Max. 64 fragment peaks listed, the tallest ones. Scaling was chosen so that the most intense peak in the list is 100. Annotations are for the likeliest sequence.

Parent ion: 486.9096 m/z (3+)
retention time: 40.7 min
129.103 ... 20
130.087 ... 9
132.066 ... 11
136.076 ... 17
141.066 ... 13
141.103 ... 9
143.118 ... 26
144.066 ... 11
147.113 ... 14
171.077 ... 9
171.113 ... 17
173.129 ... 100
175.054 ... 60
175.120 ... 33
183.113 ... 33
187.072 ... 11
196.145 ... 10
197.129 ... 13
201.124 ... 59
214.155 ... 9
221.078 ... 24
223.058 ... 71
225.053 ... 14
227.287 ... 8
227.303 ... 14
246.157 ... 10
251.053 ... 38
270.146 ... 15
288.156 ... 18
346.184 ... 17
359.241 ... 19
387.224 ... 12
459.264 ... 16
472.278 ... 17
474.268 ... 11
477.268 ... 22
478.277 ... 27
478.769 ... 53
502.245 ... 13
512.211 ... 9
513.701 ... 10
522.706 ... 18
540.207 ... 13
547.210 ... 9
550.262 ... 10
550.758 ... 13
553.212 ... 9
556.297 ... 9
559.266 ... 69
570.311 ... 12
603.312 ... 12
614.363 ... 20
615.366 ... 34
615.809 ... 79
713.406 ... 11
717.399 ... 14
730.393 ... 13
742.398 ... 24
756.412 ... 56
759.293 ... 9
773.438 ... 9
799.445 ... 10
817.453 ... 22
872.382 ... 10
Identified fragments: 175.12 [y1] | 201.12 [a2] | 246.16 [y2] | 359.24 [y3] | 474.27 [y4] | 502.25 [y8 2+] | 550.26 [y9-H2O 2+] | 550.76 [y9-NH3 2+] | 559.27 [y9 2+] | 603.31 [y5] | 615.81 [y10 2+]
Sequence: EVINREDEDIAR [firm, 99%]
Calculated mass: 1457.7110 Da
Precursor error: -2.8 ppm
Matched intensity: 23%
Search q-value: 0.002
Stretches of unproven order: E1-V2, R5-D7

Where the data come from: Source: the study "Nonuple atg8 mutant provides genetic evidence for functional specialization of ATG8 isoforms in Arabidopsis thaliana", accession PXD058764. The material is from Arabidopsis thaliana. The sample: strain: Col-0; material: seedlings, 7-day-old; extract: streptavidin pull-down of biotinylated proteins, on-bead trypsin digest. Digestion of the proteins employed trypsin. Instrument = Orbitrap Exploris 480; fragmentation = HCD.